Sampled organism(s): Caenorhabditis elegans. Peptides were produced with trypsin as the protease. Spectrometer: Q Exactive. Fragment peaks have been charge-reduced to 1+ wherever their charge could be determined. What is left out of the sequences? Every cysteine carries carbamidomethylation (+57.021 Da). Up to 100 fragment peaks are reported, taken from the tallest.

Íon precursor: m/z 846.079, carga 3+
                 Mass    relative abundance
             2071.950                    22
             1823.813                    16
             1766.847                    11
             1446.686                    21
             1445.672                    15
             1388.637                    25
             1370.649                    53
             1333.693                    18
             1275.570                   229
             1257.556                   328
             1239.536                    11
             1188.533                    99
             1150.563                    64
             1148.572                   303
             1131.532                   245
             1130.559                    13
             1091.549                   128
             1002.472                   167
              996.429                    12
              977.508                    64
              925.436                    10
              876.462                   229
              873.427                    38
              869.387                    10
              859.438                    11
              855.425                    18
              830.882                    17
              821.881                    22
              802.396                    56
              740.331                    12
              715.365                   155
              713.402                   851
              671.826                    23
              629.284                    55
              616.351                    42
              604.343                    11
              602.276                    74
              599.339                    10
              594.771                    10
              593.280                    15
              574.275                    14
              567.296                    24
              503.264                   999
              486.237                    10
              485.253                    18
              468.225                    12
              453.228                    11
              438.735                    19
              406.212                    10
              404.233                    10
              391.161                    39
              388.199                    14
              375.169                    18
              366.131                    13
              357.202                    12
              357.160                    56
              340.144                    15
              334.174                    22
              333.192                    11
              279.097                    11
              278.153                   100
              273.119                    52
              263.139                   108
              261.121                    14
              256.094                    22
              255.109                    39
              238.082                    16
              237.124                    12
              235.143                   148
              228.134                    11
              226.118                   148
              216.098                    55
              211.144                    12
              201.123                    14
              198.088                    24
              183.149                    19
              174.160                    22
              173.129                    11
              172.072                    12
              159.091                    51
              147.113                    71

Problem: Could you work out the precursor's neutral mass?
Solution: It comes to 2535.215 Da, via (m/z − 1.00728) × 3.

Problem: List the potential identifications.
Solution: YVAMHISAEEGSIGNTYPLPQMK
P(correct): 0.99

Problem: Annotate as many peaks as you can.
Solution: {"y4": 503.264, "y6": 713.402, "b12-H2O": 1257.556, "y10": 1148.572, "y7": 876.462, "b12": 1275.570, "b9": 1002.472, "b6": 715.365, "int(PQ)": 226.118, "a2": 235.143, "y9": 1091.549, "b2": 263.139, "y2": 278.153, "b11": 1188.533, "b5": 602.276, "y1": 147.113, "y8": 977.508, "int(PQM)": 357.160, "b7": 802.396, "b12-H2O²⁺": 629.284, "int(NT)": 216.098, "b13-H2O": 1370.649, "int(GNT)": 273.119, "y5": 616.351, "int(GNT-H2O)": 255.109, "b8": 873.427, "b13": 1388.637, "int(NT-H2O)": 198.088, "int(PLPQM)": 567.296, "b3": 334.174, "b16-H2O²⁺": 821.881, "b14 isotope": 1446.686, "y7²⁺": 438.735, "int(PL-CO)": 183.149, "y4-H2O": 485.253, "b8-H2O": 855.425, "b16²⁺": 830.882, "b17": 1823.813, "b14": 1445.672, "int(AMH)": 340.144, "int(IS)": 201.123, "y3-H2O": 388.199, "int(YP)": 261.121, "y10-H2O": 1130.559, "int(GN)": 172.072, "int(PL)": 211.144, "y6²⁺": 357.202, "y7-NH3": 859.438, "int(AMHI)": 453.228, "int(IS-CO)": 173.129, "y4-NH3": 486.237, "y3": 406.212, "b11²⁺": 594.771}